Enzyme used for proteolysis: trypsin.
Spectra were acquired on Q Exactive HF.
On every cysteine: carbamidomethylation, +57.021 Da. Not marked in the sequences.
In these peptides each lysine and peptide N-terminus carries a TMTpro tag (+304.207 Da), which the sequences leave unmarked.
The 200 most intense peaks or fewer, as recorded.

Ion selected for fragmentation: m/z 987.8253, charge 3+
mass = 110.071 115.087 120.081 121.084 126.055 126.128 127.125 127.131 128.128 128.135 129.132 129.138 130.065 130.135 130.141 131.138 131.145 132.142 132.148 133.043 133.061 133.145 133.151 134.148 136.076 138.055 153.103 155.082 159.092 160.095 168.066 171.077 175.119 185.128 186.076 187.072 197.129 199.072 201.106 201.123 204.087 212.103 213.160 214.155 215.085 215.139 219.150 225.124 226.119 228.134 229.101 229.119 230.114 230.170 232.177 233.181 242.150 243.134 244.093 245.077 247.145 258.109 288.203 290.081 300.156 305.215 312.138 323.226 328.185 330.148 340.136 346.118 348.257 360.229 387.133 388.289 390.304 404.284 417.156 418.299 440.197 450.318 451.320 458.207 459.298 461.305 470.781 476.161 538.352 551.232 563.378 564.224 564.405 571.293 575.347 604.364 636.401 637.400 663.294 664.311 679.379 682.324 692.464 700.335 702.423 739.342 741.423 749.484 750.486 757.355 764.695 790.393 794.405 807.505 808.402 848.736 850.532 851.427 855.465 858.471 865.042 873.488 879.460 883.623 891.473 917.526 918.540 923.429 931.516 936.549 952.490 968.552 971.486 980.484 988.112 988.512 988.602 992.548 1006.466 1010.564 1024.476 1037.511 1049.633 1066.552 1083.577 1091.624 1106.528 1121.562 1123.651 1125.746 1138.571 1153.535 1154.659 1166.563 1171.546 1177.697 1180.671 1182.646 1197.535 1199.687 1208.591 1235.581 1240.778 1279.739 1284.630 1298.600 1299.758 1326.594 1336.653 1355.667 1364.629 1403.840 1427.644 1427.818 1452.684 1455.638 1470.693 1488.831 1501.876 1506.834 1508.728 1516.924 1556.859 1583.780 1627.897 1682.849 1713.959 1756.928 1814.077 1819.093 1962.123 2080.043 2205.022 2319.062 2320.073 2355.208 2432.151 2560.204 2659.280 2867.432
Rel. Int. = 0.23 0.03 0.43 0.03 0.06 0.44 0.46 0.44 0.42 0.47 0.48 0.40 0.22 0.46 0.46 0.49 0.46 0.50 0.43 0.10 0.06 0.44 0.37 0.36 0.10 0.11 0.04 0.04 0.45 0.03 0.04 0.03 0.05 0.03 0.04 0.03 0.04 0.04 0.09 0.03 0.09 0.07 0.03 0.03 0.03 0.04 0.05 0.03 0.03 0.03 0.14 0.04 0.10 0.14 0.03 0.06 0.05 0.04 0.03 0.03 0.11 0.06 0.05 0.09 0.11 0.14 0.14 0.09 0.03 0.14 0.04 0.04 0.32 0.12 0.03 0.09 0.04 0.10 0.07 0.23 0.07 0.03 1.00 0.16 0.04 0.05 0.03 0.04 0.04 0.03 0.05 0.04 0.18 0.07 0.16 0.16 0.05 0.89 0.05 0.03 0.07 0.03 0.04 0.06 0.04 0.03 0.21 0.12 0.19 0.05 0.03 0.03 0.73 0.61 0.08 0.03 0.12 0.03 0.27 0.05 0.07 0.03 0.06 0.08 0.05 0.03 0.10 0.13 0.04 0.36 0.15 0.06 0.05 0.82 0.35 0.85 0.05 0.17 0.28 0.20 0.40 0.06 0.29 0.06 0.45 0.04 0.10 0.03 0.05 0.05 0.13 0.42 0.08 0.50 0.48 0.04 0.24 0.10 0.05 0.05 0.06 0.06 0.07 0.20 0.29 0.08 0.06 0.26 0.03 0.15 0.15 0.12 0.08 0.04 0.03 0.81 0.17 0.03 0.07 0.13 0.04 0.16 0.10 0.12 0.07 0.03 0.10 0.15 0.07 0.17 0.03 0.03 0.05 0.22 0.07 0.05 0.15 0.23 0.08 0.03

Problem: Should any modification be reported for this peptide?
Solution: Negative.

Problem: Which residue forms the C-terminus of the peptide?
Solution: K, lysine.

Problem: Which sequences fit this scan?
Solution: ICTDWWCEPMTQLEGLWK 99%

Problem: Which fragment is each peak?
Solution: 451.320 y1, 637.400 y2, 980.484 b5, 1455.638 b8, 794.405 b4, 807.505 y4, 1166.563 b6, 132.142 reporter, 131.138 reporter, 129.132 reporter, 128.135 reporter, 130.141 reporter, 130.135 reporter, 131.145 reporter, 127.125 reporter, 159.092 Imm-W, 127.131 reporter, 133.145 reporter, 126.128 reporter, 132.148 reporter, 128.128 reporter, 129.138 reporter, 133.151 reporter, 936.549 y5, 134.148 reporter, 1049.633 y6, 1326.594 b7, 418.299 b1, 750.486 y3, 458.207 internal-PMTQ, 952.490 a5, 305.215 whole tag, 312.138 internal-PMT-H2O, 330.148 internal-PMT, 1506.834 y10, 1138.571 a6, 300.156 internal-LEG, 133.043 Imm-C(cam), 918.540 y5-H2O, 1298.600 a7, 1427.644 a8, 571.293 internal-PMTQL, 679.379 b3, 700.335 internal-PMTQLE, 390.304 a1, 1177.697 y7, 476.161 internal-WCE, 387.133 internal-CEP, 1488.831 y10-H2O, 160.095 Imm-W iso1

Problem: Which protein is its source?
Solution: Alpha-ketoglutarate-dependent dioxygenase FTO (Fto, Q2A121), residues 388 to 405.

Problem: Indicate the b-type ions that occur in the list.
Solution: b1, b3, b4, b5, b6, b7 and b8.